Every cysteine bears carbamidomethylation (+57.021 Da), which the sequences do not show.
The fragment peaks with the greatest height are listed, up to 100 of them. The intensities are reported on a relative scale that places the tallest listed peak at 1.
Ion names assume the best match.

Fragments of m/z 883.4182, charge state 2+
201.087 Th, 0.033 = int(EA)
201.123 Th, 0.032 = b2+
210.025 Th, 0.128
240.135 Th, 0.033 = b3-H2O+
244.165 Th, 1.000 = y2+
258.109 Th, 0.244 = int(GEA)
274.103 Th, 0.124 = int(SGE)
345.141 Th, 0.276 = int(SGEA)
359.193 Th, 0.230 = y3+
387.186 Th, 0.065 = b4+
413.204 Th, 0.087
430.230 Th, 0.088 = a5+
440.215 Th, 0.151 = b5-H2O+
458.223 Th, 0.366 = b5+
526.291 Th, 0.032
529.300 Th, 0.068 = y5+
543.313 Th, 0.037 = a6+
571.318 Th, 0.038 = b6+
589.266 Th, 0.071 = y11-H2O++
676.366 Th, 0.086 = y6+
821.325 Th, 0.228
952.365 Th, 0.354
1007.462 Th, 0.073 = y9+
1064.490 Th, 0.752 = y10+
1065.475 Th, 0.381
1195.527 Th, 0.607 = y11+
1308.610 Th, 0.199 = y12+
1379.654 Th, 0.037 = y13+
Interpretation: LSGEALMGSEDFGIDPK - almost certain, 99%
Precursor error: -1.2 ppm; Share of listed intensity explained: 79%; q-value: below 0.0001; Precursor neutral mass: 1764.822 Da; Order not shown by the fragments: L1-S2, G3-E4, S9-D11, G13-I14, P16-K17

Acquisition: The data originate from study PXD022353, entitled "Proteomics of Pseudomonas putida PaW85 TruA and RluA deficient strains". The sample comes from Pseudomonas putida KT2440. Recorded for this sample: strain: PaW85 (KT2440 isogenic); material: whole cells; genotype: truA deletion; medium: M9 glucose + casamino acids; time: mid-log phase. Proteolysis was carried out with trypsin. Run on LTQ Orbitrap XL.